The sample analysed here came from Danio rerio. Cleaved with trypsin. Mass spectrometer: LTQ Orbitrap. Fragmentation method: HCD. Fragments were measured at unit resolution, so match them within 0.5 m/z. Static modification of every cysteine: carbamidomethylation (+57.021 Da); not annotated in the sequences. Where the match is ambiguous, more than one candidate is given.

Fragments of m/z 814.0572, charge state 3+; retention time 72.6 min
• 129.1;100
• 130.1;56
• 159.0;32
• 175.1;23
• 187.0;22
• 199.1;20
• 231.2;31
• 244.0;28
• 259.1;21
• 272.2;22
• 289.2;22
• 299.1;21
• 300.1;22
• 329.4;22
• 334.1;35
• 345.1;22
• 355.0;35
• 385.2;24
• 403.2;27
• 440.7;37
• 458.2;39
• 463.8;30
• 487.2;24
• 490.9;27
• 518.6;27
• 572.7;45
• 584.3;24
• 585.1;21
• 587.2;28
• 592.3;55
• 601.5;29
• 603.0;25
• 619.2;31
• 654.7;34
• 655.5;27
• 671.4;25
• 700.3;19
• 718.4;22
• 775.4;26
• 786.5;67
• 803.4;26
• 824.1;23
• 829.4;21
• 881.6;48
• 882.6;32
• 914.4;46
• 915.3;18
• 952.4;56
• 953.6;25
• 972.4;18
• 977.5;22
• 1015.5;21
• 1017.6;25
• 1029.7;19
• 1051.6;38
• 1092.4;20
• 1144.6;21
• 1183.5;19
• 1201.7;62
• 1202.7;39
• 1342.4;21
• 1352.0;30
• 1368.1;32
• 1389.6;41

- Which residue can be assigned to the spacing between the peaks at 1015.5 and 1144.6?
  With a residue mass of 129.0, glutamate (E) matches the gap of 129.1.

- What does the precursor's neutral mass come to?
  Evaluating 3 × (m/z − 1.00728) gives 2439.150 Da.

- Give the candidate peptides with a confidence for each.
  NWRDVDQTEGMGVAYVSNSIAK, 99%

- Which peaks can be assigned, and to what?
  129.1 y1-H2O
786.5 b6
1201.7 b10
952.4 y9
881.6 y8
914.4 b7
572.7 b9++
1389.6 b12
1202.7 b10 isotope
458.2 b7++
1051.6 y10
159.0 immonium W
882.6 y8 isotope
619.2 y6
601.5 b10++ or y6-H2O
671.4 b5
718.4 y7
1144.6 b9
1015.5 b8
1183.5 b10-H2O
915.3 b7 isotope

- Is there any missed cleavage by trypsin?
  1, namely after R3.

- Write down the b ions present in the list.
  b5, b6, b7, b8, b9, b10 and b12.

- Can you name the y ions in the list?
  y6, y7, y8, y9 and y10.

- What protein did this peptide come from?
  Gelsolin (gsna, A0A8M9P366), residues 343 to 364.